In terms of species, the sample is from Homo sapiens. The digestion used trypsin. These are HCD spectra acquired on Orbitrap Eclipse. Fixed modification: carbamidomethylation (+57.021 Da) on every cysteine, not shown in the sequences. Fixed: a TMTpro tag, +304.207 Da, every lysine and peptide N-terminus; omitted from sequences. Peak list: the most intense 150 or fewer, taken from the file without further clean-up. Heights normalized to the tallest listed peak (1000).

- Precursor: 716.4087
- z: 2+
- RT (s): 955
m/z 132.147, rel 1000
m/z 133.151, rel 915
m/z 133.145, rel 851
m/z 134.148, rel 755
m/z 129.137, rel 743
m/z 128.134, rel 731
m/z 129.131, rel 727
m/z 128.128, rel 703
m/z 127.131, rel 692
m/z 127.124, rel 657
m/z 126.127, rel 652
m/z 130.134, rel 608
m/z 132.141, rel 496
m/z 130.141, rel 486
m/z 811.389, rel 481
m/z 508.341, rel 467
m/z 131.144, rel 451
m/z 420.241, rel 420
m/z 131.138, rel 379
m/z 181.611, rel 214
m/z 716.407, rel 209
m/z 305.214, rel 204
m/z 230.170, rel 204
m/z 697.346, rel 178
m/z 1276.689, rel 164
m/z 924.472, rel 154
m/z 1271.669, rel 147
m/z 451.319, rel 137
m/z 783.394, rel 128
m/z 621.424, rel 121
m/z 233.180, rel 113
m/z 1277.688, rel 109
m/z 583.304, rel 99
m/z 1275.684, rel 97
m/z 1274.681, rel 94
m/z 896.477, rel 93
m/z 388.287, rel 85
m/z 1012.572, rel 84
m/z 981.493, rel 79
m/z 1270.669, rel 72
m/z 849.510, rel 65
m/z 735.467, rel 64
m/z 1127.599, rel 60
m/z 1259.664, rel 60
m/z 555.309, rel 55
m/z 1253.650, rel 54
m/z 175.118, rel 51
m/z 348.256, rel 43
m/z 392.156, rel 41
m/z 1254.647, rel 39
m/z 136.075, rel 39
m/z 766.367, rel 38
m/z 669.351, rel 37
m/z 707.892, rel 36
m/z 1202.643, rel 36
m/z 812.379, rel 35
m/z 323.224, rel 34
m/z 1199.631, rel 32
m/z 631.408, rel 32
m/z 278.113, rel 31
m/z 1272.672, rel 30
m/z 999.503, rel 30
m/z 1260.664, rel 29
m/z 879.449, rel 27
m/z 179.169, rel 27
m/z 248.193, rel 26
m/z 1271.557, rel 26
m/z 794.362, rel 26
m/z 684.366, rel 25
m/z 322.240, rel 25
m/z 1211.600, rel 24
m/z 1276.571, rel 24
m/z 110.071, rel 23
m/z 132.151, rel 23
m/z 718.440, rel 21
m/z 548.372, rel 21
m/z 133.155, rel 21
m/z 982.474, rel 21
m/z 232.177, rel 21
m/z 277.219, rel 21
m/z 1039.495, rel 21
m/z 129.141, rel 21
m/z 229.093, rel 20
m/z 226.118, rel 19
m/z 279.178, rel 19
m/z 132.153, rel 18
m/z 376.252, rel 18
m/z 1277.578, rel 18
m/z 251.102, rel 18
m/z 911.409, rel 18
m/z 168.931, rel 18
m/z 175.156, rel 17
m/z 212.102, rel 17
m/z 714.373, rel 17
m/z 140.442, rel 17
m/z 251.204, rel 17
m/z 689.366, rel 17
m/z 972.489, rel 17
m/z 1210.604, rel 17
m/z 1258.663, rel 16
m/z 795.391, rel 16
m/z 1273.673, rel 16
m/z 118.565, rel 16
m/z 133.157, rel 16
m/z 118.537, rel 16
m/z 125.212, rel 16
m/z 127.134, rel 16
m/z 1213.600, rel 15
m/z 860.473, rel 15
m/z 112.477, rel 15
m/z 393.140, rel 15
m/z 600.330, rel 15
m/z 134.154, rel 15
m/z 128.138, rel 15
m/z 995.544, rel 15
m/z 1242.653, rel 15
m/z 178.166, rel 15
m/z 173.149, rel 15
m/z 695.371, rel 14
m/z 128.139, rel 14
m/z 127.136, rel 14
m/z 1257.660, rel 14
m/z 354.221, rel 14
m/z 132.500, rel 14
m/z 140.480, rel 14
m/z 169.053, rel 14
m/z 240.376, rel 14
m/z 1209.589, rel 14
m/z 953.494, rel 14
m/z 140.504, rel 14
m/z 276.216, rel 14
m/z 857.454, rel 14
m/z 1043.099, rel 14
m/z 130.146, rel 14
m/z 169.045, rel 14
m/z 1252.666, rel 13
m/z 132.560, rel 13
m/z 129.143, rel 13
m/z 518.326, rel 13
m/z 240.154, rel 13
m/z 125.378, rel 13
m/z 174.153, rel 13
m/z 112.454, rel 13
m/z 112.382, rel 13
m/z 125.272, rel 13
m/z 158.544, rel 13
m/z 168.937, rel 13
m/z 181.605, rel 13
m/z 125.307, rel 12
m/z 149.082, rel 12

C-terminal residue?
Lysine, K.

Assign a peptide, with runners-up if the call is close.
* DYNNIGK, near certain, 99%

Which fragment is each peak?
y1 at 451.319 | y2 at 508.341 | y3 at 621.424 | y4 at 735.467 | y5 at 849.510 | y6 at 1012.572 | b1 at 420.241 | b2 at 583.304 | b3 at 697.346 | b4 at 811.389 | b5 at 924.472 | b6 at 981.493 | y4-17 at 718.440 | y6-17 at 995.544 | b4-17 at 794.362 | a2 at 555.309 | a3 at 669.351 | a4 at 783.394 | a5 at 896.477 | a6 at 953.494 | p-17^2+ at 707.892 | p^2+ at 716.407 | internal-NN at 229.093 | internal-YN at 278.113 | internal-YNN at 392.156 | immonium Y at 136.075 | whole tag at 305.214 | reporter ion at 126.127 | reporter ion at 127.124 | reporter ion at 127.131 | reporter ion at 127.134 | reporter ion at 127.136 | reporter ion at 128.128 | reporter ion at 128.134 | reporter ion at 128.138 | reporter ion at 128.139 | reporter ion at 129.131 | reporter ion at 129.137 | reporter ion at 129.141 | reporter ion at 129.143 | reporter ion at 130.134 | reporter ion at 130.141 | reporter ion at 130.146 | reporter ion at 131.138 | reporter ion at 131.144 | reporter ion at 132.141 | reporter ion at 132.147 | reporter ion at 132.151 | reporter ion at 132.153 | reporter ion at 133.145 | reporter ion at 133.151 | reporter ion at 133.155 | reporter ion at 133.157 | reporter ion at 134.148 | reporter ion at 134.154

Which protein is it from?
Protein strawberry notch homolog 1 (SBNO1, A3KN83), residues 1099 to 1105.

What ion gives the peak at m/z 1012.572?
m/z 1012.572, ion y6, the last 6 residues (YNNIGK), charge 1+.